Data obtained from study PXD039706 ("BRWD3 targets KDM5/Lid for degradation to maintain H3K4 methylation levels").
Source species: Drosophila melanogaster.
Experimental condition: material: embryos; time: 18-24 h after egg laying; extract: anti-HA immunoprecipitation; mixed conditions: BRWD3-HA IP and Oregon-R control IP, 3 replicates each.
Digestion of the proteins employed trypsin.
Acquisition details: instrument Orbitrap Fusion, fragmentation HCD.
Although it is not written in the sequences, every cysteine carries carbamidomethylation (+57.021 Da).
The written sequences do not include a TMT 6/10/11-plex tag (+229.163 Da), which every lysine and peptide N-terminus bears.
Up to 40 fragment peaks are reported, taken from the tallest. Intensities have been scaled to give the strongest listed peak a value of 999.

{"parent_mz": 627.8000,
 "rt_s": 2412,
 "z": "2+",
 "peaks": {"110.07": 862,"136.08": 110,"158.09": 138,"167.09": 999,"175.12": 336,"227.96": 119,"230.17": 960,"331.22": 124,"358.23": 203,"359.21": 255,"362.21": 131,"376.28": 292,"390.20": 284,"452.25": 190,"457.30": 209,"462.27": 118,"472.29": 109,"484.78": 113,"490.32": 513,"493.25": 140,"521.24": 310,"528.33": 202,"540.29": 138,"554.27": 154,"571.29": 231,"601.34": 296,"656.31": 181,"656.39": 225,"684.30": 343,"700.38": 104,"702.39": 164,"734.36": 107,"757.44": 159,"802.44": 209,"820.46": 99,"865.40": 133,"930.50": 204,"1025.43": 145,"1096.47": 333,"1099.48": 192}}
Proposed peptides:
1. CMYPGGQGR [0.99]
Modifications: only the fixed ones
Formula: C49[13C]4H84N15[15N]O15S2
Matched intensity: 35%
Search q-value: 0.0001
From protein: Inositol hexakisphosphate and diphosphoinositol-pentakisphosphate kinase (l(1)G0196, Q9VR59)
Position in protein: 559-567
Explained peaks:
| m/z | ion |
|---|---|
| 136.08 | imm Y |
| 158.09 | y1-NH3 |
| 175.12 | y1 |
| 230.17 | cleaved tag |
| 362.21 | a1 |
| 390.20 | b1 |
| 493.25 | a2 |
| 521.24 | b2 |
| 554.27 | y6-NH3 |
| 571.29 | y6 |
| 656.31 | a3 |
| 684.30 | b3 |
| 734.36 | y7 |
| 865.40 | y8 |